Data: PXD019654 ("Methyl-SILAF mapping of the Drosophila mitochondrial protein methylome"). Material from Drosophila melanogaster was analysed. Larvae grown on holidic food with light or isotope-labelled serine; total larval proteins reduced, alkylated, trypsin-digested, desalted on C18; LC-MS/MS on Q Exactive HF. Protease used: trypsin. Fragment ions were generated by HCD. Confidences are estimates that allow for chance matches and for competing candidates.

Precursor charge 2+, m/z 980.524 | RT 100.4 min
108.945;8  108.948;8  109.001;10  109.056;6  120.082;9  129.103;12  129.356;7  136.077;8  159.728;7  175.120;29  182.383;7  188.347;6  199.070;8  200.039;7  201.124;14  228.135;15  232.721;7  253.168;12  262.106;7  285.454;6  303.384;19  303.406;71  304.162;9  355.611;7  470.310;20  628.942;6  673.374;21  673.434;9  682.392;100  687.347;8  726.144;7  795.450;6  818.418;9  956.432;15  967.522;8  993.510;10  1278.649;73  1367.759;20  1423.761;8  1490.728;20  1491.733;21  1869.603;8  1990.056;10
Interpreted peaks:
175.12 y(1) +R
993.51 y(9)
1278.65 y(12) +GVE
1490.73 y(14) +PD
201.12 b(2) +SL
470.31 b(4) +IR
682.39 b(6) +PD
967.52 b(9) +GVE
1423.76 b(14)
228.14 internal GGL
120.08 immonium F
1491.73 y(14) M+1
Peptide call: SLIRPDGVETQGGLFSQR [probable]
Chemical formula: C84H138N26O28; Matched intensity: 48%; Bond coverage: 6 of 17; Residues whose order the peaks leave open: S1-L2, I3-R4, P5-D6, G7-E9, T10-L14, F15-Q17